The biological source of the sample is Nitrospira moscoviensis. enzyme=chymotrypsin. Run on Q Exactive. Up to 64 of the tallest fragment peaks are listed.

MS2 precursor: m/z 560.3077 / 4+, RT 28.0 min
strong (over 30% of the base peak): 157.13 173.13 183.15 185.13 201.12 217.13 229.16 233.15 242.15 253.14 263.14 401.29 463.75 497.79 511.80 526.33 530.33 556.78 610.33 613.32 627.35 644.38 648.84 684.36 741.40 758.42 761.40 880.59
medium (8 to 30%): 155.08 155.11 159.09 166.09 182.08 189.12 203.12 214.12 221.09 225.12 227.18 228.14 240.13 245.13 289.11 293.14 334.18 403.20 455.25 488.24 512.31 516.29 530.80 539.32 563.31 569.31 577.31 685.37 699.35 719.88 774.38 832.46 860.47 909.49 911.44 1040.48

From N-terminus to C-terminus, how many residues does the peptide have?
Peptide length = 19 residues.

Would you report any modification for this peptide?
Nope.

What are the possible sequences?
1. RPQIDKGNIMVDLNNERLL (very high)

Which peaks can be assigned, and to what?
y3+ at 401.29; y4+ at 530.33; y5+ at 644.38; y6+ at 758.42; b5+ at 610.33; b8+ at 909.49; b8++ at 455.25; b9++ at 511.80; b10++ at 577.31; b12++ at 684.36; b16+++ at 613.32; y2-H2O+ at 227.18; y5-NH3+ at 627.35; y6-NH3+ at 741.40